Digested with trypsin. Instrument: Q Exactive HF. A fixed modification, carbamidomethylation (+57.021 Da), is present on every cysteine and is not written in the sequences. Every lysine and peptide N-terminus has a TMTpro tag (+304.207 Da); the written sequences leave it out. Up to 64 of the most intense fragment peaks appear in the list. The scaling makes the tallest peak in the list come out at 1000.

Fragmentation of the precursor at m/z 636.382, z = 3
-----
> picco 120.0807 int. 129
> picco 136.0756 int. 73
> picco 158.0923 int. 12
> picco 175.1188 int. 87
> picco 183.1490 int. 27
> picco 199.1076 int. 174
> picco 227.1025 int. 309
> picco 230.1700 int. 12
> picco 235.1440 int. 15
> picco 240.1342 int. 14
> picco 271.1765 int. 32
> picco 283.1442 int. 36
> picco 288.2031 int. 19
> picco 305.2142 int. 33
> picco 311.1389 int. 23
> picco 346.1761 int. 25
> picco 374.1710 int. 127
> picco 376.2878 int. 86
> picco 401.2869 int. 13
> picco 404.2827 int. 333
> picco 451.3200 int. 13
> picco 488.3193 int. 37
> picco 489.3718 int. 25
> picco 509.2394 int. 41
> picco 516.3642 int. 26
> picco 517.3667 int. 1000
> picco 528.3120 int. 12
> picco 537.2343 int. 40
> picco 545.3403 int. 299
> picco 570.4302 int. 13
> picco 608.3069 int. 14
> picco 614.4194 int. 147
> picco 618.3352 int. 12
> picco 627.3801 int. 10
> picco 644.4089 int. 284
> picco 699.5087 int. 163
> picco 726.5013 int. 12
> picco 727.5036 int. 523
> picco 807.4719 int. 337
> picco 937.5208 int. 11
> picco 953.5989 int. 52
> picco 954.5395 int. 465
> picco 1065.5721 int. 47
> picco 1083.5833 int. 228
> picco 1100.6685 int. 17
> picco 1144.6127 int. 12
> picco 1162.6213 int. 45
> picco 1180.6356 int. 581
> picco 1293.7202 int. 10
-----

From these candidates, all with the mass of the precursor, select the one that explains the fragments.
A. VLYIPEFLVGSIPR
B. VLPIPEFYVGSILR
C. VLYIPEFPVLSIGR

VLPIPEFYVGSILR, listed as B. Per candidate, the matched b and y ions number 3 for A, 17 for B and 5 for C.

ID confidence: secure, 99%
Peak labels: 120.0807 imm(F), 136.0756 imm(Y), 158.0923 y1-NH3, 175.1188 y1, 199.1076 internal PE-CO, 227.1025 internal PE, 271.1765 y2-NH3, 283.1442 internal FY-CO, 288.2031 y2, 305.2142 whole tag, 311.1389 internal FY, 374.1710 internal PEF, 376.2878 a1, 401.2869 y3, 404.2827 b1, 488.3193 y4, 489.3718 a2, 517.3667 b2, 528.3120 y5-NH3, 537.2343 internal PEFY, 545.3403 y5, 614.4194 b3, 627.3801 y6-NH3, 644.4089 y6, 699.5087 a4, 727.5036 b4, 807.4719 y7, 937.5208 y8-NH3, 953.5989 b6, 954.5395 y8, 1065.5721 y9-H2O, 1083.5833 y9, 1100.6685 b7, 1162.6213 y10-H2O, 1180.6356 y10, 1293.7202 y11